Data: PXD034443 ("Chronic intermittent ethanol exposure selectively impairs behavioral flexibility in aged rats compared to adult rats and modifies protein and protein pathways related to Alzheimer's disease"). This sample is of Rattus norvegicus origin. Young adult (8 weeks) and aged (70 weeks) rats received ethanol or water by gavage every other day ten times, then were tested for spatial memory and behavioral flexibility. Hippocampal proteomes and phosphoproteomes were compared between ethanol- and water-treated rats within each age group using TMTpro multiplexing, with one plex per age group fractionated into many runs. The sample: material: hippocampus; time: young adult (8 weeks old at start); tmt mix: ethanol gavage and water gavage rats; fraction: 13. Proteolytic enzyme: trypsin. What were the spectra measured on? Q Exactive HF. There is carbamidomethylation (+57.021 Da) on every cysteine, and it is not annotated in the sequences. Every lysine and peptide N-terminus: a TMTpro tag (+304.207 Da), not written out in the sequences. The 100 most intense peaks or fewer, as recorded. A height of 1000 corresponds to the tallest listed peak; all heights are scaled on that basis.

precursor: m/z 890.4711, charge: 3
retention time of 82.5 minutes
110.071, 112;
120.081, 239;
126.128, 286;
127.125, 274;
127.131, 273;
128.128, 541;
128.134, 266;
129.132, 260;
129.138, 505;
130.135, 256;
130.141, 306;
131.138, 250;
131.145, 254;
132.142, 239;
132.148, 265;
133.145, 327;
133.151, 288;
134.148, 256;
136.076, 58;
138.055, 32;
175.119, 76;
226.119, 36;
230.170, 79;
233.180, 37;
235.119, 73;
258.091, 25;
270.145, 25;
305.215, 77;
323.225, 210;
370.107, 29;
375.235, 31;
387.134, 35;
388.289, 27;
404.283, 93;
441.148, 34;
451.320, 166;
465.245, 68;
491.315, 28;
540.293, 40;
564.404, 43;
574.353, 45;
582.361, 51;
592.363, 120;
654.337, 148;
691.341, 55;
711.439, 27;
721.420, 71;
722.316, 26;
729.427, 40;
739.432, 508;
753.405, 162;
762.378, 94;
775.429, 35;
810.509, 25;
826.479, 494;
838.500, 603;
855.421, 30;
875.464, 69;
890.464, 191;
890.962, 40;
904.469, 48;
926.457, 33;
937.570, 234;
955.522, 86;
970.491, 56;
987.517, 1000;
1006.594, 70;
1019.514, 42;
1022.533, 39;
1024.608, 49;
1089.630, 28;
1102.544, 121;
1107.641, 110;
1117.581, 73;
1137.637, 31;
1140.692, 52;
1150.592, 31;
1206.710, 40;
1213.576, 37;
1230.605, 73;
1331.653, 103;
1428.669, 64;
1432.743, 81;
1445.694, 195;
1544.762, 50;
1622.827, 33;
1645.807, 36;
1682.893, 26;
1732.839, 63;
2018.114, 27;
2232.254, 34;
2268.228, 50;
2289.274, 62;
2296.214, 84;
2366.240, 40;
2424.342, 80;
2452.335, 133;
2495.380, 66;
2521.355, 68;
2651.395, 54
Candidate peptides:
1) VSTFVVSTVNTQDPHVNAFFR: 99%
Chemical formula: C115[13C]7H186N30[15N]2O35
Backbone bonds with an ion: 17 of 20
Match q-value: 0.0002
Protein's organism: Rattus norvegicus
Marked peaks:
- 987.517: y8
- 838.500: b5
- 128.128: tag reporter
- 739.432: b4
- 129.138: tag reporter
- 133.145: tag reporter
- 130.141: tag reporter
- 133.151: tag reporter
- 126.128: tag reporter
- 127.125: tag reporter
- 127.131: tag reporter
- 128.134: tag reporter
- 132.148: tag reporter
- 129.132: tag reporter
- 134.148: tag reporter
- 130.135: tag reporter
- 131.145: tag reporter
- 131.138: tag reporter
- 120.081: imm. F
- 132.142: tag reporter
- 937.570: b6
- 1445.694: y12
- 753.405: y6
- 654.337: y5
- 1102.544: y9
- 592.363: b3
- 110.071: imm. H
- 1107.641: b8-H2O
- 1331.653: y11
- 404.283: b1
- 305.215: intact tag
- 175.119: y1
- 235.119: int PH
- 1230.605: y10
- 721.420: b4-H2O
- 1006.594: b7-H2O
- 1428.669: y12-NH3
- 1732.839: y15
- 970.491: y8-NH3
- 1544.762: y13
- 1024.608: b7
- 574.353: b3-H2O
- 540.293: y4
- 1206.710: b9-H2O
- 1213.576: y10-NH3
- 1645.807: y14
- 491.315: b2
- 711.439: a4
- 1682.893: b13
- 810.509: a5